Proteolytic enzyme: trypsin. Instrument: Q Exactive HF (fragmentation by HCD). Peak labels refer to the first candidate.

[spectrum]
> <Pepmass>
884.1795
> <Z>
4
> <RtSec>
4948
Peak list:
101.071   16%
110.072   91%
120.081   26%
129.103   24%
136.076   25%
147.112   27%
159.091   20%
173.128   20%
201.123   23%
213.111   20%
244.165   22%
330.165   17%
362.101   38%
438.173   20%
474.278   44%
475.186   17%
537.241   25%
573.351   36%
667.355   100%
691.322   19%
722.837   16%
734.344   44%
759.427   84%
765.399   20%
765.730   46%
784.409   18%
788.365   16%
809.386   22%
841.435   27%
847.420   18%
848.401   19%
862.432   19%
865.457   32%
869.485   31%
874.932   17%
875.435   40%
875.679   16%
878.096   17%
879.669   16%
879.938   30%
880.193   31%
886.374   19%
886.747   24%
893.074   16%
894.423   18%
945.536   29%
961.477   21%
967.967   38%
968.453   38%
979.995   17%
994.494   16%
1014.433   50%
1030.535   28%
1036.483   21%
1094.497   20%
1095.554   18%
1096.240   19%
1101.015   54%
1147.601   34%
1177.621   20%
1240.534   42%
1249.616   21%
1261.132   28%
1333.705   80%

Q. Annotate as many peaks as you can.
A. 101.071 is immonium Q; 110.072 is immonium H; 120.081 is immonium F; 129.103 is y1-H2O; 147.112 is y1; 159.091 is immonium W; 173.128 is int TV-CO; 201.123 is int TV; 438.173 is b4; 474.278 is y5; 537.241 is b5; 573.351 is y6; 667.355 is y13 2+; 691.322 is b18 3+; 734.344 is b19 3+; 759.427 is y7; 765.399 is y21 3+; 765.730 is y21 3+ iso1; 879.669 is precursor-H2O 4+; 879.938 is precursor-NH3 4+; 880.193 is precursor-NH3 4+ iso1; 886.374 is b8; 894.423 is b16 2+; 945.536 is y9; 961.477 is y26 3+; 967.967 is b17 2+; 1014.433 is b9; 1030.535 is y19 2+; 1036.483 is b18 2+; 1101.015 is b19 2+; 1147.601 is y21 2+; 1240.534 is b11; 1333.705 is y13

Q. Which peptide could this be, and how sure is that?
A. GQDHVDFSQPEPHTVLFHEPGSFSVWVGGRGK, probability 0.99

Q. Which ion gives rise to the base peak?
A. The m/z 667.355 peak is y13 2+, meaning the last 13 residues (PGSFSVWVGGRGK), charge 2+.